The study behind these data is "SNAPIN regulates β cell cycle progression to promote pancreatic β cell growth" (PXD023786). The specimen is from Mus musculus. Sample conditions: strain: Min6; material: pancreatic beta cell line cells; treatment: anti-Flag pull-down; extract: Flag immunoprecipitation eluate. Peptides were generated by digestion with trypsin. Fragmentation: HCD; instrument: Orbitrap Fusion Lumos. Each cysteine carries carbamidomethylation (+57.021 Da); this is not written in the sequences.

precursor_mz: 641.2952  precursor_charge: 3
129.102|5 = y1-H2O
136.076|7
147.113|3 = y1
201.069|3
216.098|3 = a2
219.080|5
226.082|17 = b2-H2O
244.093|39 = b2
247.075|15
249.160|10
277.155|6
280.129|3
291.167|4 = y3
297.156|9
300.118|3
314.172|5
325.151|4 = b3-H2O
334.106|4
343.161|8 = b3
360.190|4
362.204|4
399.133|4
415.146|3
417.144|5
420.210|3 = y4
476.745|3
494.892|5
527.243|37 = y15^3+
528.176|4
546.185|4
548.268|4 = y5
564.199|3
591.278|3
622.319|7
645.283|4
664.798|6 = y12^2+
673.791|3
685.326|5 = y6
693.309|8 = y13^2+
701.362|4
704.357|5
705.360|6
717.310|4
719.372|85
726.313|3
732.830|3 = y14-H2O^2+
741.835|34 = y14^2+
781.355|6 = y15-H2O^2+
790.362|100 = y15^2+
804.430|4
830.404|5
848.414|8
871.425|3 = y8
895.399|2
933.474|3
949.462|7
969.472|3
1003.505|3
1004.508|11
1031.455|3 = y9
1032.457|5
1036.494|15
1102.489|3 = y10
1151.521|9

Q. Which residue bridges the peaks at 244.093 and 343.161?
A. Here the gap is 99.068, a match for valine (V) with its residue mass of 99.068.

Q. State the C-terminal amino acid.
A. Lysine [K].

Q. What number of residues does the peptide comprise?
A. The peptide is 18 residues long.

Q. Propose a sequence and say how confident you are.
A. ENVPPGPEACSVHQEGSK (prob. 99%)
Apparently also in the isolation window: MDSTEPPYSQK, 2+, precursor 641.78. Ions: b2 247.08; b3 334.11; y3 362.20; b5 564.20; y5 622.32; y6 719.37; y7 848.41; y8 949.46; y9 1036.49; y10 1151.52